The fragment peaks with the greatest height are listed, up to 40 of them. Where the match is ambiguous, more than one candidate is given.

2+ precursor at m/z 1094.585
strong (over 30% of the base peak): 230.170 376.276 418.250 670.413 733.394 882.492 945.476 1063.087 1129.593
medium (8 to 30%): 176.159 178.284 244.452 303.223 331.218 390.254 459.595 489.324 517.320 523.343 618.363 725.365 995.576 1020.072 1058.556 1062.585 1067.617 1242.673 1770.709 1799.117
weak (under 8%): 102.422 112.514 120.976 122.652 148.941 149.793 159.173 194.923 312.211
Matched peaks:
* 230.170 = intact tag
* 303.223 = a1
* 331.218 = b1
* 376.276 = y1
* 390.254 = a2
* 418.250 = b2
* 489.324 = a3
* 517.320 = b3
* 523.343 = y2
* 618.363 = b4
* 670.413 = y3
* 733.394 = b5
* 882.492 = y5
* 945.476 = b7-CH4SO
* 995.576 = y6
* 1058.556 = b8-CH4SO
* 1062.585 = parent-CH4SO++
* 1129.593 = b9-CH4SO
* 1242.673 = b10-CH4SO
Call: (+229.16)-TSVTDM(+15.99)ELALPDFFK(+229.16) (high)
Calculated monoisotopic mass: 2187.1539 Da
Bond coverage: 10 of 14
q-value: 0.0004
Measured neutral mass: 2187.155 Da

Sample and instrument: Organism(s): Canis lupus familiaris. The sample: strain: MDCK-II. Protein cleavage by trypsin. Instrument for these spectra: Orbitrap Fusion Lumos.